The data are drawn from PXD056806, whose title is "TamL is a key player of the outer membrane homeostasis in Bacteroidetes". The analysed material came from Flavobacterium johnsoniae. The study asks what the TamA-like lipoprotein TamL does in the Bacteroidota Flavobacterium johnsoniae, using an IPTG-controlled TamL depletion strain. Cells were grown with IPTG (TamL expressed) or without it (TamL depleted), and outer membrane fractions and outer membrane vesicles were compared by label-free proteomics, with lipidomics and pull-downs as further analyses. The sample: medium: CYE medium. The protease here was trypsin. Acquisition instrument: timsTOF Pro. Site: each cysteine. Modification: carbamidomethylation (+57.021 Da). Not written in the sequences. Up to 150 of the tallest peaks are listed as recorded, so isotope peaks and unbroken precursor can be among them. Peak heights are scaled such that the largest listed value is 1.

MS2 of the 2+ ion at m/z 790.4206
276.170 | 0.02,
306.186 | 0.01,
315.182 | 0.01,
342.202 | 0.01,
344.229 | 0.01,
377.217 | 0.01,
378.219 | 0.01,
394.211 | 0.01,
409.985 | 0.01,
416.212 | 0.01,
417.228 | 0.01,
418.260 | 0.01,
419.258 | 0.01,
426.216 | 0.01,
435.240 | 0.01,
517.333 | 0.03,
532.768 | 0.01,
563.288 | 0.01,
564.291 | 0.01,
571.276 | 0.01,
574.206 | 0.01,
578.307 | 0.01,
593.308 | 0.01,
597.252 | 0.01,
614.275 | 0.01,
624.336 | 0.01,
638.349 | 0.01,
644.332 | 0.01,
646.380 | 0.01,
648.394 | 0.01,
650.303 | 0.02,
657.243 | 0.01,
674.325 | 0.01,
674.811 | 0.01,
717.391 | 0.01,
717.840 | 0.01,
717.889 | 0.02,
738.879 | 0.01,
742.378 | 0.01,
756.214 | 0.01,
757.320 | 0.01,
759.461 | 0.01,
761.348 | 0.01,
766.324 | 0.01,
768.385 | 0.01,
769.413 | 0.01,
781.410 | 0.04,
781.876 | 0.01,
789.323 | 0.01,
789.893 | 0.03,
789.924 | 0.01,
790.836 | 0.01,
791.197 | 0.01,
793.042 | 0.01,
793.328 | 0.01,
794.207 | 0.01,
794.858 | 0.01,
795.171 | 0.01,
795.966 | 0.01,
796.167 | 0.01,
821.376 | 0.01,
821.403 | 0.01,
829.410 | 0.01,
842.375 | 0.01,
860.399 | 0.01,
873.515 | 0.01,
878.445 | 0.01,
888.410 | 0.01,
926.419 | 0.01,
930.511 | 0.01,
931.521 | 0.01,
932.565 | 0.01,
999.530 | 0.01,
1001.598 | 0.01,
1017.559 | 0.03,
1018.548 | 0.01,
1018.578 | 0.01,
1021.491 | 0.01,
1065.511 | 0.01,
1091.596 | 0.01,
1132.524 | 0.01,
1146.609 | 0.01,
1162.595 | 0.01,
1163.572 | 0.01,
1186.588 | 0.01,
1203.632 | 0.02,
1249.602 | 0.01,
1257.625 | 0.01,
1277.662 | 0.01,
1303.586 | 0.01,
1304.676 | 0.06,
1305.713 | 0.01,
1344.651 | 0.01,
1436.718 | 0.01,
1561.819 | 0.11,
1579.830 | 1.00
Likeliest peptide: FKTGESGNIEVISAK
P(correct): 0.90
Alternatives: -
Mods: none; Molecular formula: C69H114N18O24; Calculated monoisotopic mass: 1578.8253 Da; Share of listed intensity explained: 68%; Cleavages seen: 10 of 14; Observed mass: 1578.827 Da; Order not fixed by the main ion series: F1-K2, I12-K15
Peak labels: {"1579.830": "p", "1304.676": "y13", "781.410": "p-18^2+", "517.333": "y5", "1017.559": "y10", "1203.632": "y12", "650.303": "b6", "276.170": "b2", "377.217": "b3", "593.308": "y12-18^2+", "821.376": "b8", "644.332": "y13-17^2+", "418.260": "y4", "646.380": "y6", "1146.609": "y11", "378.219": "b3 isotope", "873.515": "y8", "999.530": "y10-18", "1257.625": "b12-18", "1186.588": "y12-17", "563.288": "b5", "930.511": "y9", "931.521": "y9 isotope", "759.461": "y7"}